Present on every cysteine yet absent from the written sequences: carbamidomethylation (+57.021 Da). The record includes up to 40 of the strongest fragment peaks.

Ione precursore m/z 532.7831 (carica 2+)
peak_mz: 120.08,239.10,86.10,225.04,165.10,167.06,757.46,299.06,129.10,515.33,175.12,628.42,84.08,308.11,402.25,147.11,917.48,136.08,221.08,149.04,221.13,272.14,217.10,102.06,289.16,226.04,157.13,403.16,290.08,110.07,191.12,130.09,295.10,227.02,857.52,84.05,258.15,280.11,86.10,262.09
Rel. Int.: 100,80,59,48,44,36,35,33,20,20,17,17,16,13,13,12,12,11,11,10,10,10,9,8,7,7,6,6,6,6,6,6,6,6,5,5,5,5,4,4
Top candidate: FCELLINR [confident, 99%]
Modified residues: only the fixed ones | Chemical formula: C47H77N13O13S | Monoisotopic mass: 1063.5485 Da | Bond coverage: 7 of 7 | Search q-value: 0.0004 | Precursor neutral mass: 1063.552 Da | Order taken from the database: none
Interpreted peaks: 175.12 is y1, 289.16 is y2, 402.25 is y3, 515.33 is y4, 628.42 is y5, 757.46 is y6, 917.48 is y7, 308.11 is b2, 272.14 is y2-NH3, 280.11 is a2, 262.09 is internal CE-CO, 290.08 is internal CE, 403.16 is internal CEL, 84.05 is imm E-H2O, 86.10 is imm L/I, 102.06 is imm E, 120.08 is imm F

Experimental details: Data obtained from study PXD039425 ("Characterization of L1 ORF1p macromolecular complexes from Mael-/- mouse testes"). The material is from Mus musculus. Recorded for this sample: strain: C57BL/6; material: testis extract; genotype: Mael knockout; time: 3 months of age; treatment: anti-ORF1p immunoprecipitation; extract: 300 mM KCl wash; rnase treatment: none. The peptides come from proteins digested with trypsin. Fragment spectra were generated by HCD and measured on Q Exactive.